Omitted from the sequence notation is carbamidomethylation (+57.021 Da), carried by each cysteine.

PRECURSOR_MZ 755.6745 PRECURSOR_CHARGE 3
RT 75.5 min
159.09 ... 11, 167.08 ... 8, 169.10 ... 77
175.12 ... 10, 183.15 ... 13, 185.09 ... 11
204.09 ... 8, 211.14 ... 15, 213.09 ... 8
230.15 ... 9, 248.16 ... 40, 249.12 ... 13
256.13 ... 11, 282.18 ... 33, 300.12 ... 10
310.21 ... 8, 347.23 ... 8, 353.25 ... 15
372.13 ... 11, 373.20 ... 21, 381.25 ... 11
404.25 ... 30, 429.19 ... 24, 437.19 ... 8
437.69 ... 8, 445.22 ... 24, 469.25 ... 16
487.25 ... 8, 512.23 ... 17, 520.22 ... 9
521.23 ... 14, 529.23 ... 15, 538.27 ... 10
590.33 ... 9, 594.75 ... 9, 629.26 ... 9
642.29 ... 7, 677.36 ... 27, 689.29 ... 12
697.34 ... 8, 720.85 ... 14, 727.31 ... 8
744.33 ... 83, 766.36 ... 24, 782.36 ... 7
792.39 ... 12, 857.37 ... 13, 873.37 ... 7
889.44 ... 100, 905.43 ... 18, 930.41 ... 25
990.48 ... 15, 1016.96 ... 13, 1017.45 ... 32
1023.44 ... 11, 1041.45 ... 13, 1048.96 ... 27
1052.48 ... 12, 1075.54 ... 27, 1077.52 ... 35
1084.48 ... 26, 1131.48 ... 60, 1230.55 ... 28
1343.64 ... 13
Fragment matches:
889.44	y8+
169.10	b2+
248.16	y2+
1077.52	y10+
404.25	y4+
1048.96	y19++
677.36	y6+
1084.48	y20++
445.22	y8++
429.19	b8++
512.23	b10-H2O++
469.25	b5+
990.48	y9+
521.23	b10++
1041.45	b10+
857.37	b8+
1016.96	y19-CH4SO++
792.39	y7+
1052.48	y20-CH4SO++
256.13	b3+
159.09	imm(W)
185.09	PS internal
1023.44	b10-H2O+
300.12	PDS internal
230.15	y2-H2O+
590.33	y5+
594.75	b11++
629.26	b12-H2O++
213.09	PD internal
167.08	PS-H2O internal
697.34	b7+
347.23	y3+
642.29	PDSWGV internal
Shortlist:
1) PASGRPMCPSM(ox)STPDSWGVTK (confidence 99%)
PTMs: oxidation on M11
Calculated mass: 2264.0024 Da
Error: -0.3 ppm
Explained intensity: 54%
Bonds covered: 16 of 20
Precursor neutral mass: 2264.002 Da
Residues the ladder does not order: G4-R5, P6-M7, P9-S10, T20-K21

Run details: Species sampled: Sparus aurata. The sample: material: skin mucus; treatment: hypoxia. Digestion was done with trypsin. MS instrument: Q Exactive.